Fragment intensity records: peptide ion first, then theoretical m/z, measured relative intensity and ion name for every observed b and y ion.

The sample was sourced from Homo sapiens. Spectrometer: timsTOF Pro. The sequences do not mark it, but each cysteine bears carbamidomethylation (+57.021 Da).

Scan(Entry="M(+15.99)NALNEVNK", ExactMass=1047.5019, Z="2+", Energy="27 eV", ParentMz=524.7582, peak_list={
    360.2242: (100.00, "y3"),
    333.1227: (85.35, "b3"),
    787.4308: (79.69, "y7"),
    446.2068: (67.48, "b4"),
    603.3097: (47.97, "y5"),
    261.1557: (47.14, "y2"),
    489.2667: (39.84, "y4"),
    901.4738: (26.03, "y8"),
    716.3937: (17.08, "y6")
})

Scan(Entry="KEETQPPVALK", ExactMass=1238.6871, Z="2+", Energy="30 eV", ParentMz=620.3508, peak_list={
    624.4079: (100.00, "y6"),
    980.5048: (52.69, "b9"),
    387.1874: (48.66, "b3"),
    488.2351: (43.85, "b4"),
    527.3552: (36.35, "y5"),
    713.3464: (34.50, "b6"),
    1111.5994: (32.08, "y10"),
    616.2937: (30.22, "b5"),
    430.3024: (26.73, "y4"),
    331.2340: (26.20, "y3"),
    752.4665: (23.27, "y7"),
    1093.5887: (15.25, "b10"),
    260.1969: (14.71, "y2"),
    909.4677: (14.17, "b8"),
    982.5568: (13.37, "y9"),
    810.3992: (11.50, "b7"),
    853.5142: (7.49, "y8")
})

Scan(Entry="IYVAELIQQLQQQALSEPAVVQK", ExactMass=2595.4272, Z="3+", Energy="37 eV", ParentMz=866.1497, peak_list={
    897.9891: (100.00, "y16^2"),
    376.2231: (69.34, "b3"),
    544.3453: (67.04, "y5"),
    857.4727: (66.46, "y8"),
    277.1547: (55.66, "b2"),
    770.4407: (52.83, "y7"),
    1058.5881: (51.71, "b9"),
    689.3868: (49.44, "b6"),
    576.3028: (47.73, "b5"),
    641.3981: (44.90, "y6"),
    1171.6721: (44.90, "b10"),
    802.4709: (43.75, "b7"),
    930.5295: (43.75, "b8"),
    447.2602: (42.60, "b4"),
    1297.7111: (42.60, "y12"),
    970.5568: (41.48, "y9"),
    1041.5939: (34.08, "y10"),
    1169.6525: (31.25, "y11"),
    769.9305: (30.69, "y14^2"),
    473.3082: (23.86, "y4"),
    1427.7893: (18.18, "b12")
})

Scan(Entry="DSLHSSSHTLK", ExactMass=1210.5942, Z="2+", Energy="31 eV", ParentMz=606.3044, peak_list={
    896.4584: (100.00, "y8"),
    316.1503: (51.90, "b3"),
    540.2413: (17.53, "b5"),
    1065.4960: (17.00, "b10"),
    498.3035: (16.60, "y4"),
    203.0663: (15.81, "b2"),
    952.4119: (14.87, "b9"),
    453.2092: (11.69, "b4"),
    1009.5425: (8.76, "y9"),
    260.1969: (6.24, "y2")
})

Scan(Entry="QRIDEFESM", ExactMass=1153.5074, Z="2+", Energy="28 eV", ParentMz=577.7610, peak_list={
    642.3206: (100.00, "b5"),
    918.4316: (68.12, "b7"),
    366.1329: (41.55, "y3"),
    789.3890: (28.44, "b6"),
    1026.4561: (28.44, "y8"),
    513.2014: (26.56, "y4"),
    1005.4636: (22.19, "b8"),
    513.2780: (18.13, "b4"),
    237.0903: (17.19, "y2"),
    285.1670: (15.94, "b2")
})

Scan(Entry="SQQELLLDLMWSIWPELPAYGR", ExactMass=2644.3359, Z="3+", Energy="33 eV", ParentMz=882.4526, peak_list={
    902.4730: (100.00, "y8"),
    451.7402: (96.74, "y8^2"),
    473.1991: (84.97, "b4"),
    586.2831: (84.97, "b5"),
    812.4512: (73.20, "b7"),
    601.3218: (70.59, "y10^2"),
    927.4782: (60.12, "b8"),
    676.3777: (53.61, "y6"),
    699.3672: (52.96, "b6"),
    1040.5623: (49.67, "b9"),
    395.2037: (47.04, "y3"),
    563.2936: (38.55, "y5"),
    805.4203: (38.55, "y7"),
    544.7798: (35.30, "y9^2"),
    1088.5524: (33.99, "y9"),
    737.8775: (22.87, "y12^2"),
    1171.6028: (14.38, "b10")
})

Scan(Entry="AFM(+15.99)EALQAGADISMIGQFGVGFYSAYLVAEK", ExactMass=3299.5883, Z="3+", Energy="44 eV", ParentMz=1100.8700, peak_list={
    775.8981: (100.00, "y14^2"),
    566.2279: (64.40, "b5"),
    679.3120: (62.89, "b6"),
    366.1482: (60.60, "b3"),
    347.1925: (58.35, "y3"),
    1403.7096: (56.84, "y27^2"),
    880.4775: (56.05, "y8"),
    1006.4662: (48.49, "b10"),
    446.2609: (47.73, "y4"),
    793.4454: (46.22, "y7"),
    1247.6198: (39.40, "y24^2"),
    807.3705: (37.89, "b7"),
    878.4077: (37.89, "b8"),
    990.5004: (37.11, "y18^2"),
    722.4083: (28.78, "y6"),
    868.4381: (28.03, "y16^2"),
    1190.6093: (20.46, "y10"),
    1403.7206: (20.46, "y13"),
    1247.6306: (18.18, "y11")
})

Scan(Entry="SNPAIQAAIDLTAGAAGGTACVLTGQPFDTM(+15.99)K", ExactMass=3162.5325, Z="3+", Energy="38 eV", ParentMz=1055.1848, peak_list={
    294.1482: (100.00, "y2"),
    395.1959: (94.29, "y3"),
    754.3440: (86.67, "y6"),
    753.3890: (80.96, "b8"),
    939.4241: (24.76, "y8")
})

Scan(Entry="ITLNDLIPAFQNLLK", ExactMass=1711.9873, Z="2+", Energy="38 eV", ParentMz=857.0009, peak_list={
    930.5407: (100.00, "y8"),
    1043.6248: (94.68, "y9"),
    670.3770: (69.09, "b6"),
    783.4611: (51.71, "b7"),
    615.3824: (51.22, "y5"),
    557.2930: (43.48, "b5"),
    260.1969: (42.04, "y2"),
    442.2660: (42.04, "b4"),
    487.3239: (42.04, "y4"),
    373.2809: (39.62, "y3"),
    762.4509: (35.74, "y6"),
    1453.8049: (28.03, "b13"),
    833.4880: (27.05, "y7"),
    1271.7358: (24.16, "y11"),
    1385.7787: (22.71, "y12"),
    1498.8628: (21.25, "y13"),
    1226.6780: (20.29, "b11")
})

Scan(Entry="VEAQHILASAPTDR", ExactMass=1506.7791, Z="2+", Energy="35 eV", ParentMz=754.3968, peak_list={
    678.3569: (100.00, "b6"),
    943.5208: (100.00, "y9"),
    488.2463: (98.54, "y4"),
    717.3526: (88.13, "y7"),
    1020.5472: (87.40, "b10"),
    565.2729: (86.67, "b5"),
    391.1936: (85.94, "y3"),
    646.3155: (80.76, "y6"),
    428.2140: (68.90, "b4"),
    862.4781: (62.94, "b8"),
    559.2834: (52.59, "y5"),
    830.4366: (48.88, "y8"),
    1080.5796: (45.19, "y10"),
    949.5101: (32.59, "b9"),
    791.4410: (27.42, "b7"),
    1333.6747: (8.15, "b13")
})